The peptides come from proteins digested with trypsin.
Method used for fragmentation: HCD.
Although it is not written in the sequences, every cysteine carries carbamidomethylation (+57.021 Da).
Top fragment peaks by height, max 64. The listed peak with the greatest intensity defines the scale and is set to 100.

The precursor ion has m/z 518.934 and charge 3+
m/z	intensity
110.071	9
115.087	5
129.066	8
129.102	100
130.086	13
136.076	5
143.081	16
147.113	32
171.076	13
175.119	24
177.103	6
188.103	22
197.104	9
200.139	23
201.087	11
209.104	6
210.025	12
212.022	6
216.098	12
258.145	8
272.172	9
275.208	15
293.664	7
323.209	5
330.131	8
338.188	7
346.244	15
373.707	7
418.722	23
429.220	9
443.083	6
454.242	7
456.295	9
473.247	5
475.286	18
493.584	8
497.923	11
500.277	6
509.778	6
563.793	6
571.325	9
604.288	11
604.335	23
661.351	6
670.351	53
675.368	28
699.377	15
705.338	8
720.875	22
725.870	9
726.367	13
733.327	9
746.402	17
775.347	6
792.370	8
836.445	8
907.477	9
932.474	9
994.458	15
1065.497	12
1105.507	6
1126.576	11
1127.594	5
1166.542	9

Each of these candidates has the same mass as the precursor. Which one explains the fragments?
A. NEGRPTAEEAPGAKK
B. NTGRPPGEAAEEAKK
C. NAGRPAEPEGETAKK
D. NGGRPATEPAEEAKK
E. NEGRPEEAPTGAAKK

B fits best.

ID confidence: 0.99
Fragment assignments:
115.087,AA-CO internal
129.102,y1-H2O+
130.086,y1-NH3+
143.081,AA internal
147.113,y1+
188.103,a2+
200.139,AK internal
201.087,EA internal
216.098,b2+
275.208,y2+
293.664,y5-H2O++
330.131,AEE internal
338.188,y6++
346.244,y3+
373.707,y7++
429.220,b4+
475.286,y4+
563.793,y11++
604.335,y5+
661.351,y13-H2O++
670.351,y13++
675.368,y6+
720.875,y14++
746.402,y7+
792.370,b8-NH3+
932.474,y9+
1126.576,y11+